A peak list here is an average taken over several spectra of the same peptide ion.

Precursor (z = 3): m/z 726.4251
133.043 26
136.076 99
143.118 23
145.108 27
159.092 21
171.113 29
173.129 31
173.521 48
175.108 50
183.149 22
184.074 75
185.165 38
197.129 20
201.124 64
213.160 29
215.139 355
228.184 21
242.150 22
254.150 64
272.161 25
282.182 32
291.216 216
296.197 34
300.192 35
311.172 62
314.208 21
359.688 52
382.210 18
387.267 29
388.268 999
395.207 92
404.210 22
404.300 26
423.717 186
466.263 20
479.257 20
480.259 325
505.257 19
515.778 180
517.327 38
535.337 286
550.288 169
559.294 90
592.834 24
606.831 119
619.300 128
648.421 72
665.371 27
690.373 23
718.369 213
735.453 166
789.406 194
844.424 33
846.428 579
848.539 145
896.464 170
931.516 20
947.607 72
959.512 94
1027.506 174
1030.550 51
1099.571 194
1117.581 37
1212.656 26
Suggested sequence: [iTRAQ4plex]-C[Carbamidomethyl]VTNVAGLASLVISLFPK[iTRAQ4plex]
Certainty: 0.99
PTMs: an iTRAQ 4-plex tag on the N-terminus, carbamidomethylation on C1 and an iTRAQ 4-plex tag on K18
Chemical formula: C94[13C]6H169N23[15N]2O26S
Calculated mass: 2176.2533 Da
Intensity explained: 62%
Cleavages seen: 16 of 17
Assigned peaks: C(cam) immonium = 133.043, VA-CO internal = 143.118, cleaved tag = 145.108, VA internal = 171.113, VT-CO internal = 173.129, LV-CO internal = 185.165, VT internal = 201.124, LV internal = 213.160, AGL internal = 242.150, LAS-H2O internal = 254.150, LAS internal = 272.161, SLV-H2O internal = 282.182, y1 = 291.216, ISL-H2O internal = 296.197, SLV internal = 300.192, ISL internal = 314.208, y2 = 388.268, b2 = 404.210, b3 = 505.257, y3-H2O = 517.327, y3 = 535.337, b4 = 619.300, y4 = 648.421, a5 = 690.373, b5 = 718.369, y5 = 735.453, b6 = 789.406, b7 = 846.428, y6 = 848.539, a8 = 931.516, y7 = 947.607, b8 = 959.512, b9 = 1030.550, b10-H2O = 1099.571, b10 = 1117.581, b11-H2O = 1212.656

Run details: The specimen is from Plasmodium falciparum. The fragmentation method was HCD.